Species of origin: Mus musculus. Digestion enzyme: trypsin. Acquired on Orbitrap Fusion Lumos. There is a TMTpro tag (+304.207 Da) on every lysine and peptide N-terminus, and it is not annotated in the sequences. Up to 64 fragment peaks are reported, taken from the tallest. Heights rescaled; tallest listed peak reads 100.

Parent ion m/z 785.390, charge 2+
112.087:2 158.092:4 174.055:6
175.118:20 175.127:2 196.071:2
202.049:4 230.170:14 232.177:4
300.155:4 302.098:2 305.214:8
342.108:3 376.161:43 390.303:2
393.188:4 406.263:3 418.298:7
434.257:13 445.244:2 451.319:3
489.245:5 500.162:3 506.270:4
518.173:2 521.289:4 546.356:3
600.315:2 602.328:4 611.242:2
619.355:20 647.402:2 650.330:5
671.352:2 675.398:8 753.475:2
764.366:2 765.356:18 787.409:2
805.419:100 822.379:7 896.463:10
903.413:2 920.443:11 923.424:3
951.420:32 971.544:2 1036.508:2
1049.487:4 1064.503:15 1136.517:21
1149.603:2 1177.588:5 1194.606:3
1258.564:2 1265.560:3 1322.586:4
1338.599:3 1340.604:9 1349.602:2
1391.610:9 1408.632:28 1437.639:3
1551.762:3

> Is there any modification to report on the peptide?
Yes, the peptide carries dioxidation on W9.

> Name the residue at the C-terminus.
It is arginine (R).

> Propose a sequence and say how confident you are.
ESEDGELLW(+31.99)R [90%]

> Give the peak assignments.
m/z 805.419: y6
m/z 376.161: y2-NH3
m/z 951.420: b6
m/z 1136.517: y9
m/z 175.118: y1
m/z 619.355: y4
m/z 765.356: b4
m/z 1064.503: b7
m/z 434.257: b1
m/z 920.443: y7
m/z 305.214: intact tag
m/z 822.379: b5
m/z 489.245: y3-NH3
m/z 1177.588: b8
m/z 650.330: b3
m/z 158.092: y1-NH3
m/z 300.155: int(GEL)
m/z 521.289: b2
m/z 393.188: y2
m/z 602.328: y4-NH3
m/z 506.270: y3
m/z 1049.487: y8
m/z 406.263: a1
m/z 923.424: a6
m/z 112.087: imm R-NH3
m/z 1036.508: a7
m/z 302.098: int(EDG)
m/z 445.244: int(LLW(+31.99))
m/z 903.413: y7-NH3
m/z 787.409: y6-H2O

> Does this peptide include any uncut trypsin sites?
None present.